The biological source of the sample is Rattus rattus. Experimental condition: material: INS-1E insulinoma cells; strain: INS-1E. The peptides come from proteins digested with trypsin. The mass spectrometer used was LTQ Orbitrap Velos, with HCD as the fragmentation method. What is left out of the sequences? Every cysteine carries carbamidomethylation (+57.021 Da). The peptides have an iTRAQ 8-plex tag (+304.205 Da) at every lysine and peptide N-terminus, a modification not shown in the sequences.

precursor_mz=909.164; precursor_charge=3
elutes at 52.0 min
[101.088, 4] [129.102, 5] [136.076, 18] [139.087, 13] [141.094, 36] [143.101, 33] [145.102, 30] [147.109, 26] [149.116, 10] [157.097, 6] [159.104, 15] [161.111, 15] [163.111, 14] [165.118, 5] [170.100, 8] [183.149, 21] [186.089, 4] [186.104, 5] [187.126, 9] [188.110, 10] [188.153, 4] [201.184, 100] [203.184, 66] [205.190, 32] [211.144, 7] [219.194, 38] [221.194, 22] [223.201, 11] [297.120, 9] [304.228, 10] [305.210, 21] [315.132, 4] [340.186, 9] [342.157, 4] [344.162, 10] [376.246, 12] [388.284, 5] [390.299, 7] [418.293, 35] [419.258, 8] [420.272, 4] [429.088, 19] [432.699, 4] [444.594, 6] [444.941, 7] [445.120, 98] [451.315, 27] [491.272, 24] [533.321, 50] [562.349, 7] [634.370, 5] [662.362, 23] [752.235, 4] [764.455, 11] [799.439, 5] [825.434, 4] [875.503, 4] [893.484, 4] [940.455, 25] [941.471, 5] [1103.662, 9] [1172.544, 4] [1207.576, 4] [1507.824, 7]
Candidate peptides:
  IDEYDYSKPIEGQQK, probability 0.99
Modified residues: only the fixed ones
Chemical formula: C101[13C]21H193N28[15N]3O38
Calculated mass: 2724.4738 Da
Intensity explained: 25%
Backbone bonds with an ion: 8 of 14
Marked peaks:
mz,ion
451.32,y1
764.46,y4
893.48,y5
418.29,b1
533.32,b2
662.36,b3
825.43,b4
940.46,b5
562.35,y2-NH3
1172.54,b7-H2O
390.30,a1
634.37,a3
297.12,internal EGQ-H2O
315.13,internal EGQ
340.19,internal PIE
136.08,immonium Y
305.21,cleaved tag
941.47,b5 isotope